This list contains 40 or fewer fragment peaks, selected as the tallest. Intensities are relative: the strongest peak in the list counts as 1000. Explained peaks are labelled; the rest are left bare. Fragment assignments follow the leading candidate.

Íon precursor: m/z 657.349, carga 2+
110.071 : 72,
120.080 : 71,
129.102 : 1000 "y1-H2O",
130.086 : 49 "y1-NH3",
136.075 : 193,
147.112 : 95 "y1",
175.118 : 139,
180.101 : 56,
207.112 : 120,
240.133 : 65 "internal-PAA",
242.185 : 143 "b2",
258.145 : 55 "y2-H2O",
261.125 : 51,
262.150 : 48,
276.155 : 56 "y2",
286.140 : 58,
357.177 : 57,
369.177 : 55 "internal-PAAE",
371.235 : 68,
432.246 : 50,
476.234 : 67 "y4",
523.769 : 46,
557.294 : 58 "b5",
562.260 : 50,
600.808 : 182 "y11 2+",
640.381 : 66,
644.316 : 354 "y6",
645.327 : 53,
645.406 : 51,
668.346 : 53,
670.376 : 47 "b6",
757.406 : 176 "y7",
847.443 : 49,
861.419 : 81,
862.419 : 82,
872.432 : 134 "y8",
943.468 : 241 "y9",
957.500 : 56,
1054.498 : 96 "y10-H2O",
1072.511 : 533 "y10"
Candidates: {"IKEADLPAAEEK": "near certain, 99%"}
Modified residues: none; Chemical formula: C57H96N14O21; Calculated mass: 1312.6874 Da; Protein match: Coproporphyrinogen-III oxidase (VC_0116, Q9KVM5); Protein positions: 278-289; Residues whose order the peaks leave open: P7-A8, A9-E10

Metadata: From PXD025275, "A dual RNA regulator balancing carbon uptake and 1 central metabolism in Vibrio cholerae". The sample was sourced from Vibrio cholerae O1 biovar El Tor str. N16961. The sample: material: cell lysate immunoprecipitate; genotype: wild type with SPA-tagged vcdP over-expression plasmid; treatment: anti-FLAG pull-down; medium: LB; time: mid-log phase. Protease for the digest: trypsin. The fragmentation method was HCD, and the measurements were made on Q Exactive Plus.